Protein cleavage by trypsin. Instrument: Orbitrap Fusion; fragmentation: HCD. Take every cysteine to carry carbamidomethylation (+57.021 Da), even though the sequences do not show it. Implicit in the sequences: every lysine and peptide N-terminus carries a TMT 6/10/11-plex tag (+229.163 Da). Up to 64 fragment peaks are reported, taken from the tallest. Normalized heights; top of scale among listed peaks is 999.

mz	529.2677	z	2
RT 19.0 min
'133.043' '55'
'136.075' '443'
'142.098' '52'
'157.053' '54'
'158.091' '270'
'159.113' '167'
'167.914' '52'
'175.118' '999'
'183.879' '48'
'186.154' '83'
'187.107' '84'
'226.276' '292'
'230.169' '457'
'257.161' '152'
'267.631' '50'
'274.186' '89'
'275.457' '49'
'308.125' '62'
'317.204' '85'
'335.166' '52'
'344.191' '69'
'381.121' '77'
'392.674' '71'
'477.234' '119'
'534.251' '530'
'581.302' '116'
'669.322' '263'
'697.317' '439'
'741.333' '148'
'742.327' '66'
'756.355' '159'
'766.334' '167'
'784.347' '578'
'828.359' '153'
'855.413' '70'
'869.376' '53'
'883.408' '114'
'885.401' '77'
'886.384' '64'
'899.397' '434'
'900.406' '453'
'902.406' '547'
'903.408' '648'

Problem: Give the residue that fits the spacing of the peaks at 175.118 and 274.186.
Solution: Observed 99.068, residue mass 99.068, matched to valine (V).

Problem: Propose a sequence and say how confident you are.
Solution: {"SCGYSVR": "almost certain, 99%"}

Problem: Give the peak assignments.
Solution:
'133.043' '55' [Imm-C(cam)]
'136.075' '443' [Imm-Y]
'142.098' '52' [n/a]
'157.053' '54' [n/a]
'158.091' '270' [y1-NH3]
'159.113' '167' [internal-SV-CO]
'167.914' '52' [n/a]
'175.118' '999' [y1]
'183.879' '48' [n/a]
'186.154' '83' [n/a]
'187.107' '84' [internal-SV]
'226.276' '292' [n/a]
'230.169' '457' [cleaved tag]
'257.161' '152' [y2-NH3]
'267.631' '50' [n/a]
'274.186' '89' [y2]
'275.457' '49' [n/a]
'308.125' '62' [internal-GYS]
'317.204' '85' [b1]
'335.166' '52' [n/a]
'344.191' '69' [y3-NH3]
'381.121' '77' [internal-CGY]
'392.674' '71' [n/a]
'477.234' '119' [b2]
'534.251' '530' [b3]
'581.302' '116' [y5]
'669.322' '263' [a4]
'697.317' '439' [b4]
'741.333' '148' [y6]
'742.327' '66' [n/a]
'756.355' '159' [a5]
'766.334' '167' [b5-H2O]
'784.347' '578' [b5]
'828.359' '153' [n/a]
'855.413' '70' [n/a]
'869.376' '53' [n/a]
'883.408' '114' [b6]
'885.401' '77' [n/a]
'886.384' '64' [n/a]
'899.397' '434' [n/a]
'900.406' '453' [n/a]
'902.406' '547' [n/a]
'903.408' '648' [n/a]

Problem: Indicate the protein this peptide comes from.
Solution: ATP-dependent RNA helicase A (DHX9, Q08211), residues 468 to 474.

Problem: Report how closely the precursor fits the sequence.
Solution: With a calculated m/z of 529.2685, the error comes to -1.6 ppm.